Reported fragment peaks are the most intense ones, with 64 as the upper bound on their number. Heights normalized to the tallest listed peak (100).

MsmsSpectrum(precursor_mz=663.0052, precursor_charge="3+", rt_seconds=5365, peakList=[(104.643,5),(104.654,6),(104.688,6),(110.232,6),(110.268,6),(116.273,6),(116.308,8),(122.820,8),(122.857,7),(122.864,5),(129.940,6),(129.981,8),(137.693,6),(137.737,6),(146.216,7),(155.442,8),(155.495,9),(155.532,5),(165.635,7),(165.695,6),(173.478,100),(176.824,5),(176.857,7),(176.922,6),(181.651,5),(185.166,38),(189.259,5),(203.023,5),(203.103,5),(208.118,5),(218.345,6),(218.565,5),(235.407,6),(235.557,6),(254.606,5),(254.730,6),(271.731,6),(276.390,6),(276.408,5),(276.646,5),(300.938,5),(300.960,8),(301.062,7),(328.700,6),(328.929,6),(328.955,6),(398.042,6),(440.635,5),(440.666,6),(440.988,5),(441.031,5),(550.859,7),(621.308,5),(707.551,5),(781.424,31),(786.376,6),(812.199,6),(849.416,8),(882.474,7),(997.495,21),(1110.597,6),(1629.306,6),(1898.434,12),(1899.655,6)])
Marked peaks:
mz,ion
781.424,y7
882.474,y8
997.495,y9
1110.597,y10
786.376,y14-NH3++
185.166,a2
Best hit: VLSVSFDELDTPELASHK, tentative
Precursor neutral mass: 1985.994 Da

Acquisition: The sample comes from Nitratidesulfovibrio vulgaris str. Hildenborough. The sample: strain: Hildenborough DSM 644; material: whole cell pellet; treatment: no sulfamethoxazole; dose: 0 µM; medium: hydrogen, acetate, sulfate; time: day 31, late stationary phase; extract: tryptic digest of crude extract. Proteolysis was carried out with trypsin. The instrument in this experiment was Orbitrap Fusion; ions were fragmented by HCD.